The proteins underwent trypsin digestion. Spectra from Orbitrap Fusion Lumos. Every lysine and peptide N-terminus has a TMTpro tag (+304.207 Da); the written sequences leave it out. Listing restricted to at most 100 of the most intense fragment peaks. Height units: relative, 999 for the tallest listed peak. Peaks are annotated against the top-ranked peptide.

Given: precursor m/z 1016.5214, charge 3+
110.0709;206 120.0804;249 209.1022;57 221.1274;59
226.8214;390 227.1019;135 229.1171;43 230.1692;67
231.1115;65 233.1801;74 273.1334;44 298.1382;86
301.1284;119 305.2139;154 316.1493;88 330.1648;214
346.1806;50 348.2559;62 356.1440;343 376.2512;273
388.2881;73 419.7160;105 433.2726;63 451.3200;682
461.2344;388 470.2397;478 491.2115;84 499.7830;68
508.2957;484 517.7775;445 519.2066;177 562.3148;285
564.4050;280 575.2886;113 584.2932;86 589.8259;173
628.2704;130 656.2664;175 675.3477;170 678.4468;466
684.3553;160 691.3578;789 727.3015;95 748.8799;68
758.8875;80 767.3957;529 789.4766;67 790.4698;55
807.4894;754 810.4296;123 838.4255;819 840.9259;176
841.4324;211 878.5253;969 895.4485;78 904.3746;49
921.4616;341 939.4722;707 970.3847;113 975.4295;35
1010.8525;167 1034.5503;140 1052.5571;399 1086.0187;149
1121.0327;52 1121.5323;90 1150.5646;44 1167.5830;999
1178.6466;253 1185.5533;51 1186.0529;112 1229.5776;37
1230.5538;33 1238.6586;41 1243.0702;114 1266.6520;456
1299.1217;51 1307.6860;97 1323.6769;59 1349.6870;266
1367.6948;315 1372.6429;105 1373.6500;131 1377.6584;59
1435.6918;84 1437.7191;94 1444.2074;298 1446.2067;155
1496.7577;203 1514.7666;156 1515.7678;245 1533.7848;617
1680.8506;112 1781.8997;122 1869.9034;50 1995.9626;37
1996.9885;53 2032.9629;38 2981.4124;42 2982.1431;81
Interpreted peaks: 451.3200 = y1 +K, 564.4050 = y2 +L, 678.4468 = y3 +N, 807.4894 = y4 +E, 878.5253 = y5 +A, 508.2957 = y6²⁺ +H, 1178.6466 = y7 +Y, 589.8259 = y7²⁺, 1307.6860 = y8 +E, 1533.7848 = y10 +PE, 767.3957 = y10²⁺, 1680.8506 = y11 +F, 840.9259 = y11²⁺, 1781.8997 = y12 +T, 376.2512 = b1 +A, 433.2726 = b2 +G, 562.3148 = b3 +E, 691.3578 = b4 +E, 838.4255 = b5 +F, 939.4722 = b6 +T, 1052.5571 = b7 +I, 1167.5830 = b8 +D, 1266.6520 = b9 +V, 1367.6948 = b10 +T, 1514.7666 = b11 +F, 1869.9034 = b14 +PEE, 2032.9629 = b15 +Y, 1121.0327 = b17²⁺ +HA, 1185.5533 = b18²⁺ +E, 1299.1217 = b20²⁺ +NL, 789.4766 = y4-H2O, 499.7830 = y6-NH3²⁺, 1515.7678 = y10-H2O, 758.8875 = y10-NH3²⁺, 921.4616 = b6-H2O, 1034.5503 = b7-H2O, 1349.6870 = b10-H2O, 1496.7577 = b11-H2O, 348.2559 = a1, 810.4296 = a5, 1238.6586 = a9, 1010.8525 = precursor-NH3³⁺, 209.1022 = int. HA, 227.1019 = int. PE, 229.1171 = int. ID, 273.1334 = int. YH-CO, 298.1382 = int. DVT-H2O, 301.1284 = int. YH, 316.1493 = int. DVT, 330.1648 = int. TID, 356.1440 = int. PEE, 519.2066 = int. PEEY, 656.2664 = int. PEEYH, 727.3015 = int. PEEYHA, 110.0709 = H immonium, 120.0804 = F immonium, 305.2139 = whole tag, 841.4324 = y11²⁺ isotope, 1121.5323 = b17²⁺ isotope, 1186.0529 = b18²⁺ isotope
Proposed sequence: AGEEFTIDVTFPEEYHAENLK (0.99)
Formula: C126[13C]14H209N27[15N]4O44 | Monoisotopic mass: 3046.5421 Da | Intensity explained: 76% | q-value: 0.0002 | Residues the ladder does not order: P12-E13